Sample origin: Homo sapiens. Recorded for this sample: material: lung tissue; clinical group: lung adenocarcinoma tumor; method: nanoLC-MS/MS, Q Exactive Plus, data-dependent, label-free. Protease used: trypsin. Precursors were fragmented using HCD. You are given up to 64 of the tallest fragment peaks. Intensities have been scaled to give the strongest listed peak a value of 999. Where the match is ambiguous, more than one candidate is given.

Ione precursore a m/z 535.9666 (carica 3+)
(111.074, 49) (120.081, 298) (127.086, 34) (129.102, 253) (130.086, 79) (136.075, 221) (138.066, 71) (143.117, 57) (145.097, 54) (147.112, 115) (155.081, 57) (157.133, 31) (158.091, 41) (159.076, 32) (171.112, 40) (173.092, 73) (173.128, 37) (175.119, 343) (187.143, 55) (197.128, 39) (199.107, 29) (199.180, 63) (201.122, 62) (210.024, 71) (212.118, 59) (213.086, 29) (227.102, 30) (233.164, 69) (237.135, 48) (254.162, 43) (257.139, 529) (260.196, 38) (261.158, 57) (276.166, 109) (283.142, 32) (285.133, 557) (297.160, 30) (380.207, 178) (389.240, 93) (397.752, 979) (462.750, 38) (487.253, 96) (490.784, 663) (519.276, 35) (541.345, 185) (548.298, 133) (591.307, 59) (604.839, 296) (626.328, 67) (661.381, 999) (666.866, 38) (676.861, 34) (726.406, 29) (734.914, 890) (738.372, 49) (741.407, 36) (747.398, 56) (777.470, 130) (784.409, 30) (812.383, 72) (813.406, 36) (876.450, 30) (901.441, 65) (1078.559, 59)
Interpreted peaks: 175.119 [y1], 541.345 [y5], 397.752 [y7++], 490.784 [y9++], 548.298 [y10++], 604.839 [y11++], 661.381 [y12++], 734.914 [y13++], 285.133 [b2], 626.328 [b5], 812.383 [b7], 158.091 [y1-NH3], 777.470 [y7-NH3], 389.240 [y7-NH3++], 1078.559 [y10-NH3], 726.406 [y13-NH3++], 380.207 [b3-H2O], 257.139 [a2], 143.117 [internal-VA-CO], 171.112 [internal-VA], 197.128 [internal-PV], 199.107 [internal-EP-CO], 227.102 [internal-EP], 233.164 [internal-FL-CO], 254.162 [internal-PR], 261.158 [internal-FL], 120.081 [immonium F]
Plausible peptides: {"HFLLDGEPRPVAVR": "99%"}
Modifications: none; Molecular formula: C73H116N22O19; Mass error: -0.5 ppm; Taxon: Homo sapiens